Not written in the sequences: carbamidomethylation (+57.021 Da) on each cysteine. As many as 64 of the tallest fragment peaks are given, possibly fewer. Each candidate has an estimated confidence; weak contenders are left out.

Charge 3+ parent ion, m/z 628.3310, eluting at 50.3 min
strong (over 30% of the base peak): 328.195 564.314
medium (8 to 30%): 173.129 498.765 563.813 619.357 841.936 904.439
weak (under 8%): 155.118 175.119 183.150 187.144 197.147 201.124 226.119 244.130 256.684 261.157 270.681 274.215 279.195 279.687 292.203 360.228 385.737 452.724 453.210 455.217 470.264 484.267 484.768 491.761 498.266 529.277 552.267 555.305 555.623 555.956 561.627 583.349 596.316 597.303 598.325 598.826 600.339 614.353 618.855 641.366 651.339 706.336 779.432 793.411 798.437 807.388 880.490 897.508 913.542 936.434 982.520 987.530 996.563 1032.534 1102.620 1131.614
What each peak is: y(1) +R (175.119), y(6) (706.336), y(7) +T (807.388), y(8) +P (904.439), y(8)²⁺ (452.724), y(9) +K (1032.534), y(14)²⁺ (793.411), y(14)³⁺ (529.277), y(15)²⁺ +P (841.936), y(15)³⁺ (561.627), b(2) +TV (201.124), a(2) (173.129)
Possible peptides:
- TVPPEEVVKPTTAETER: high
Formula: C81H135N21O30 | Intensity explained: 16% | Cleavages seen: 7 of 16 | Organism: Bombyx mori | Observed mass: 1881.971 Da | Order taken from the database: T1-V2, P4-V8, T12-E16

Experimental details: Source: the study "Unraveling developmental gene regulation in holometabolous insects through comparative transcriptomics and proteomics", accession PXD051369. The sample under study is from Bombyx mori. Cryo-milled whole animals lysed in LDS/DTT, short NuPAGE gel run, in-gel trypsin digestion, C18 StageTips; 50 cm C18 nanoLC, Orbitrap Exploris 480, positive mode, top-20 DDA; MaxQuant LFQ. Sample details: material: whole animal; time: pupa, day 3 post-pupation; stage: pupa. Proteins were cut into peptides with trypsin. Instrument: Orbitrap Exploris 480, HCD.